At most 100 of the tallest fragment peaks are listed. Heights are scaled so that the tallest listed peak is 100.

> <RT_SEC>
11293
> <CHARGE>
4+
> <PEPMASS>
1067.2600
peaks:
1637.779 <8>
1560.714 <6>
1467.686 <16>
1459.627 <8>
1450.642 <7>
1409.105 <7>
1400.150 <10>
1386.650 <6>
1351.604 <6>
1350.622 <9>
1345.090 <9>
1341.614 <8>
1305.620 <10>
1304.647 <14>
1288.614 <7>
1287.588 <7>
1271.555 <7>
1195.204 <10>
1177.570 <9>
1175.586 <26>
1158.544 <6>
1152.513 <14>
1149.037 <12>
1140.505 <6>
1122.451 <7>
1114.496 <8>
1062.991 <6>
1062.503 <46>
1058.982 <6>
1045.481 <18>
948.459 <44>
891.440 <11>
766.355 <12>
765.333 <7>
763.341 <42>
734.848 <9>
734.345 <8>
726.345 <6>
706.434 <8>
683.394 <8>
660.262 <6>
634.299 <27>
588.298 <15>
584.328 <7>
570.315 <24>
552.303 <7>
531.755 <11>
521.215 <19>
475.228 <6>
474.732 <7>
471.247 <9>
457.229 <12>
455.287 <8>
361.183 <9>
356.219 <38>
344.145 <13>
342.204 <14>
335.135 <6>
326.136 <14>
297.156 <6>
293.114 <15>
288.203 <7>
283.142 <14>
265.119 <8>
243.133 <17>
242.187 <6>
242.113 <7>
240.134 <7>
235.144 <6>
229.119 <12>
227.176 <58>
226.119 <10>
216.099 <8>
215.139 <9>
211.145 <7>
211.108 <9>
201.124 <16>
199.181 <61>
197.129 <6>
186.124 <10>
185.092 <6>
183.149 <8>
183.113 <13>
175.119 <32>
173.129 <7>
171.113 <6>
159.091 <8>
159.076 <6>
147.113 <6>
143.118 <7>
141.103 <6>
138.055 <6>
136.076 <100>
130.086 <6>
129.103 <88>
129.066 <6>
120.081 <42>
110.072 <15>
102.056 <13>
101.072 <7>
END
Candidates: {"LLEVDLKN(+0.98)GYGFVEFEDSRDADDAVYELNGKELC(+57.02)GER": "toss-up", "LLEVDLKNGYGFVEFEDSRDADDAVYELNGKELC(+57.02)GER selected as M+1": "long shot"}
Deamidation and a 13C precursor both add about 1 Da.
Protein match: Serine/arginine-rich splicing factor 6 (SRSF6, Q13247) | Protein positions: 28-64 | Neutral mass: 4265.011 Da
Annotation (best match):
| m/z | ion |
|---|---|
| 102.06 | immonium E |
| 120.08 | immonium F |
| 136.08 | immonium Y |
| 143.12 | internal-AV-28 |
| 171.11 | internal-AV |
| 175.12 | y1 |
| 186.12 | internal-GK |
| 199.18 | a2 |
| 201.12 | internal-EV-28 |
| 211.11 | internal-EV-18 |
| 215.14 | internal-LE-28 |
| 227.18 | b2 |
| 229.12 | internal-EV |
| 242.19 | internal-LK |
| 243.13 | internal-LE |
| 265.12 | internal-YE-28 |
| 293.11 | internal-YE |
| 326.14 | internal-EVD-18 |
| 342.20 | internal-LEV |
| 344.15 | internal-EVD |
| 356.22 | b3 |
| 361.18 | y3 |
| 455.29 | b4 |
| 457.23 | internal-LEVD |
| 474.73 | y8(2+) |
| 521.22 | y4 |
| 531.76 | y9(2+) |
| 552.30 | b5-18 |
| 570.32 | b5 |
| 588.30 | y10(2+) |
| 634.30 | y5 |
| 683.39 | b6 |
| 734.35 | y12(2+) |
| 734.85 | y12(2+)+i |
| 763.34 | y6 |
| 766.36 | y20(3+) |
| 891.44 | y7 |
| 948.46 | y8 |
| 1045.48 | y9-17 |
| 1062.50 | y9 |
| 1062.99 | prec-17(4+) |
| 1140.51 | y20-17(2+) |
| 1149.04 | y20(2+) |
| 1152.51 | y30(3+) |
| 1175.59 | y10 |
| 1195.20 | y31(3+) |
| 1341.61 | b24-18(2+) |
| 1350.62 | b24(2+) |
| 1400.15 | b25(2+) |
| 1467.69 | y12 |
| 1560.71 | y27(2+) |

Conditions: Sample origin: Homo sapiens. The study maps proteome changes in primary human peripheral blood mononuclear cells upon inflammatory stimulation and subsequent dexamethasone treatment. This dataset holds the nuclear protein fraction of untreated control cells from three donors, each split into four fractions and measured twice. Recorded for this sample: material: peripheral blood mononuclear cells; treatment: untreated control; extract: nuclear proteins; method: Q Exactive LC-MS/MS. Digest: trypsin. Tandem mass spectra were obtained by HCD.